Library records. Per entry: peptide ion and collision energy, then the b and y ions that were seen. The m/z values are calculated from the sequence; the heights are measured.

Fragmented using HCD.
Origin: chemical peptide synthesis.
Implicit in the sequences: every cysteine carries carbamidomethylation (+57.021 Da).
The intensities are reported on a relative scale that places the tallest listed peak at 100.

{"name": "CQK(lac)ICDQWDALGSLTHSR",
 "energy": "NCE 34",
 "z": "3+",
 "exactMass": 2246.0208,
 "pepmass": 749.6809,
 "mass": [175.119, 250.632, 262.151, 350.690, 379.201, 399.210, 435.743, 500.258, 528.775, 613.342, 700.374, 757.395, 870.479, 941.516, 1056.543, 1242.623, 1485.708],
 "RelativeIntensity": [14, 3, 11, 2, 7, 11, 6, 17, 3, 12, 17, 100, 36, 35, 45, 14, 3],
 "annotation": ["y(1)", "y(4)^2+", "y(2)", "y(6)^2+", "y(7)^2+", "y(3)", "y(8)^2+", "y(4)", "y(10)^2+", "y(5)", "y(6)", "y(7)", "y(8)", "y(9)", "y(10)", "y(11)", "y(13)"]}

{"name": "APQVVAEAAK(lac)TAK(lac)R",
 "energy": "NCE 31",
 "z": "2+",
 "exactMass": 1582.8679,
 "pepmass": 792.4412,
 "mass": [169.097, 175.119, 297.156, 375.235, 396.224, 446.272, 495.293, 545.299, 547.320, 566.330, 644.367, 747.436, 756.923, 766.409, 818.473, 889.510, 1018.553, 1037.563, 1089.590, 1188.658, 1287.727, 1415.785],
 "RelativeIntensity": [19, 100, 34, 6, 72, 1, 3, 3, 16, 14, 13, 18, 5, 4, 11, 15, 33, 1, 90, 41, 18, 12],
 "annotation": ["b(2)", "y(1)", "b(3)", "y(2)", "b(4)", "y(3)", "b(5)", "y(9)^2+", "y(4)", "b(6)", "y(11)^2+", "y(5)", "y(13)^2+", "b(8)", "y(6)", "y(7)", "y(8)", "b(10)", "y(9)", "y(10)", "y(11)", "y(12)"]}

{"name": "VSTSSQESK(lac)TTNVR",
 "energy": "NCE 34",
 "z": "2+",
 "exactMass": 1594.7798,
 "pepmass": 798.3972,
 "mass": [175.119, 187.108, 274.187, 288.155, 375.187, 388.230, 489.278, 554.262, 567.791, 590.278, 590.326, 705.347, 719.321, 790.442, 877.474, 1006.516, 1134.575, 1221.607, 1308.639, 1409.687, 1496.719],
 "RelativeIntensity": [29, 16, 11, 5, 1, 16, 30, 2, 2, 2, 55, 2, 4, 31, 100, 97, 48, 62, 42, 12, 7],
 "annotation": ["y(1)", "b(2)", "y(2)", "b(3)", "b(4)", "y(3)", "y(4)", "b(10)^2+", "y(9)^2+", "b(6)", "y(5)", "y(12)^2+", "b(7)", "y(6)", "y(7)", "y(8)", "y(9)", "y(10)", "y(11)", "y(12)", "y(13)"]}

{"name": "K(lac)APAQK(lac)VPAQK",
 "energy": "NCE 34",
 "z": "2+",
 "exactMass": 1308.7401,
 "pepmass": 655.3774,
 "mass": [147.113, 272.160, 275.171, 346.208, 369.213, 384.716, 435.756, 440.250, 443.261, 471.274, 519.801, 542.330, 555.319, 568.309, 742.446, 768.425, 867.493, 870.504, 941.541, 1038.594, 1109.631],
 "RelativeIntensity": [9, 22, 7, 5, 5, 1, 5, 2, 100, 2, 56, 20, 3, 1, 15, 2, 2, 13, 14, 58, 3],
 "annotation": ["y(1)", "b(2)", "y(2)", "y(3)", "b(3)", "b(6)^2+", "y(7)^2+", "b(4)", "y(4)", "y(8)^2+", "y(9)^2+", "y(5)", "y(10)^2+", "b(5)", "y(6)", "b(6)", "b(7)", "y(7)", "y(8)", "y(9)", "y(10)"]}

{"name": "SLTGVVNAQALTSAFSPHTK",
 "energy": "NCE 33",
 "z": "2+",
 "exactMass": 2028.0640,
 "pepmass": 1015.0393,
 "mass": [147.113, 201.123, 248.160, 302.171, 359.193, 385.219, 458.261, 482.272, 557.329, 569.304, 716.373, 742.409, 787.410, 874.442, 975.489, 1088.573, 1159.611, 1287.669, 1358.706, 1472.749, 1571.818],
 "RelativeIntensity": [10, 37, 14, 18, 23, 30, 32, 100, 15, 51, 39, 15, 29, 35, 60, 57, 56, 43, 42, 66, 51],
 "annotation": ["y(1)", "b(2)", "y(2)", "b(3)", "b(4)", "y(3)", "b(5)", "y(4)", "b(6)", "y(5)", "y(6)", "b(8)", "y(7)", "y(8)", "y(9)", "y(10)", "y(11)", "y(12)", "y(13)", "y(14)", "y(15)"]}

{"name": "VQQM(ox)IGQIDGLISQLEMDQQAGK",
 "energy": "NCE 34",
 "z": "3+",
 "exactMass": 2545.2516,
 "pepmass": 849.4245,
 "mass": [147.113, 204.134, 228.134, 275.171, 356.193, 389.182, 403.230, 503.228, 531.289, 574.274, 616.312, 646.315, 777.356, 801.392, 906.399, 914.476, 1019.483, 1086.525, 1147.541, 1199.609, 1234.573, 1347.657],
 "RelativeIntensity": [29, 44, 41, 41, 18, 12, 34, 26, 38, 11, 38, 58, 59, 31, 100, 23, 77, 47, 15, 29, 67, 17],
 "annotation": ["y(1)", "y(2)", "b(2)", "y(3)", "b(3)", "y(7)^2+", "y(4)", "b(4)", "y(5)", "y(10)^2+", "b(5)", "y(6)", "y(7)", "b(7)", "y(8)", "b(8)", "y(9)", "b(10)", "y(10)", "b(11)", "y(11)", "y(12)"]}

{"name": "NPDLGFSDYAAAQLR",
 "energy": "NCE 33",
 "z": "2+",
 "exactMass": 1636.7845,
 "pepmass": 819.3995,
 "mass": [175.119, 212.103, 288.203, 327.130, 416.262, 440.214, 454.235, 487.299, 497.235, 558.336, 629.373, 644.304, 762.378, 792.436, 846.363, 907.463, 994.495, 1141.564, 1151.500, 1198.585, 1311.669, 1426.696],
 "RelativeIntensity": [18, 50, 6, 22, 7, 10, 1, 11, 5, 15, 21, 2, 4, 39, 1, 24, 62, 29, 5, 100, 33, 12],
 "annotation": ["y(1)", "b(2)", "y(2)", "b(3)", "y(3)", "b(4)", "y(8)^2+", "y(4)", "b(5)", "y(5)", "y(6)", "b(6)", "y(14)^2+", "y(7)", "b(8)", "y(8)", "y(9)", "y(10)", "b(11)", "y(11)", "y(12)", "y(13)"]}

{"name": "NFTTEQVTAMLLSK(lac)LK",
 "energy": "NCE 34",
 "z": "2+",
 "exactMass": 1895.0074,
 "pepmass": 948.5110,
 "mass": [147.113, 260.197, 262.119, 363.166, 460.313, 547.345, 660.429, 721.315, 773.513, 820.384, 904.554, 975.591, 1076.638, 1175.707, 1303.765, 1432.808, 1533.856, 1634.903],
 "RelativeIntensity": [22, 22, 76, 27, 38, 71, 43, 6, 34, 7, 29, 30, 100, 40, 22, 18, 19, 7],
 "annotation": ["y(1)", "y(2)", "b(2)", "b(3)", "y(3)", "y(4)", "y(5)", "b(6)", "y(6)", "b(7)", "y(7)", "y(8)", "y(9)", "y(10)", "y(11)", "y(12)", "y(13)", "y(14)"]}